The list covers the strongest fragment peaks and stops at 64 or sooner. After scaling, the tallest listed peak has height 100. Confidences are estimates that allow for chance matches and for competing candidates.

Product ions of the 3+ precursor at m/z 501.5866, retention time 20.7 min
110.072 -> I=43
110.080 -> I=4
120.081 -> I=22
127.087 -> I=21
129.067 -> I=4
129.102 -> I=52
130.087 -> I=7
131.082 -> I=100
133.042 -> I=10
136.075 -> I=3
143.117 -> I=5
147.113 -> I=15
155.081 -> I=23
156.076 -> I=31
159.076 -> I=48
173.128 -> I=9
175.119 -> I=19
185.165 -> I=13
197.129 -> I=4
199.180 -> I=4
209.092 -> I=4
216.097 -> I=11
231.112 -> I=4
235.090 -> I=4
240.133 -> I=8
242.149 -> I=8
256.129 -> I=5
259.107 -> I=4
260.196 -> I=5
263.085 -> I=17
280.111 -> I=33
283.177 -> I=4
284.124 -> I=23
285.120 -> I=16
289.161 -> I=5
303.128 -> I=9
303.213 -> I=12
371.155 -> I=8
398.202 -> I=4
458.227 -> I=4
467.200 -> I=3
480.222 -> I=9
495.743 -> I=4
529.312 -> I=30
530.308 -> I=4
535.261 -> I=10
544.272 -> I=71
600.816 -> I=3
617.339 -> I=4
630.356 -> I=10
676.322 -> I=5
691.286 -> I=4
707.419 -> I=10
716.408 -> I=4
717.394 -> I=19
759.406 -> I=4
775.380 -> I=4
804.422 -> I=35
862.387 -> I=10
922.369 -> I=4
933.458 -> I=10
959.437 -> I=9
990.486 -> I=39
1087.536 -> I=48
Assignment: SAGSIPGESSTPERK (confident, 99%)
Mods: none | Elemental formula: C61H103N19O25 | Precursor error: +0.5 ppm | Share of listed intensity explained: 65% | Cleavages seen: 12 of 14 | Protein match: RHD domain-containing protein (DPMN_096311, A0A9D4L9H9) | Protein positions: 95-109 | Species: Dreissena polymorpha | Precursor neutral mass: 1501.738 Da | Order not shown by the fragments: S1-A2, P12-E13
Identified fragments:
110.072 -> I=43 <n/a>
110.080 -> I=4 <n/a>
120.081 -> I=22 <n/a>
127.087 -> I=21 <internal PG-CO>
129.067 -> I=4 <internal AG>
129.102 -> I=52 <y1-H2O>
130.087 -> I=7 <y1-NH3>
131.082 -> I=100 <a2>
133.042 -> I=10 <n/a>
136.075 -> I=3 <n/a>
143.117 -> I=5 <n/a>
147.113 -> I=15 <y1>
155.081 -> I=23 <internal PG>
156.076 -> I=31 <n/a>
159.076 -> I=48 <b2>
173.128 -> I=9 <n/a>
175.119 -> I=19 <n/a>
185.165 -> I=13 <n/a>
197.129 -> I=4 <n/a>
199.180 -> I=4 <n/a>
209.092 -> I=4 <n/a>
216.097 -> I=11 <b3>
231.112 -> I=4 <n/a>
235.090 -> I=4 <n/a>
240.133 -> I=8 <n/a>
242.149 -> I=8 <n/a>
256.129 -> I=5 <n/a>
259.107 -> I=4 <n/a>
260.196 -> I=5 <n/a>
263.085 -> I=17 <n/a>
280.111 -> I=33 <n/a>
283.177 -> I=4 <n/a>
284.124 -> I=23 <internal PGE>
285.120 -> I=16 <b4-H2O>
289.161 -> I=5 <n/a>
303.128 -> I=9 <b4>
303.213 -> I=12 <y2>
371.155 -> I=8 <internal PGES>
398.202 -> I=4 <b5-H2O>
458.227 -> I=4 <y8-H2O 2+>
467.200 -> I=3 <n/a>
480.222 -> I=9 <n/a>
495.743 -> I=4 <y9 2+>
529.312 -> I=30 <y4>
530.308 -> I=4 <n/a>
535.261 -> I=10 <y10-H2O 2+>
544.272 -> I=71 <y10 2+>
600.816 -> I=3 <y11 2+>
617.339 -> I=4 <n/a>
630.356 -> I=10 <y5>
676.322 -> I=5 <n/a>
691.286 -> I=4 <n/a>
707.419 -> I=10 <n/a>
716.408 -> I=4 <n/a>
717.394 -> I=19 <y6>
759.406 -> I=4 <n/a>
775.380 -> I=4 <n/a>
804.422 -> I=35 <y7>
862.387 -> I=10 <n/a>
922.369 -> I=4 <n/a>
933.458 -> I=10 <y8>
959.437 -> I=9 <n/a>
990.486 -> I=39 <y9>
1087.536 -> I=48 <y10>

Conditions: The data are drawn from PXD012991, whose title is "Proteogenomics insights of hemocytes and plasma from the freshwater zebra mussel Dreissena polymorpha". This sample is of Dreissena polymorpha origin. Peptides were produced with trypsin as the protease. The instrument was Q Exactive.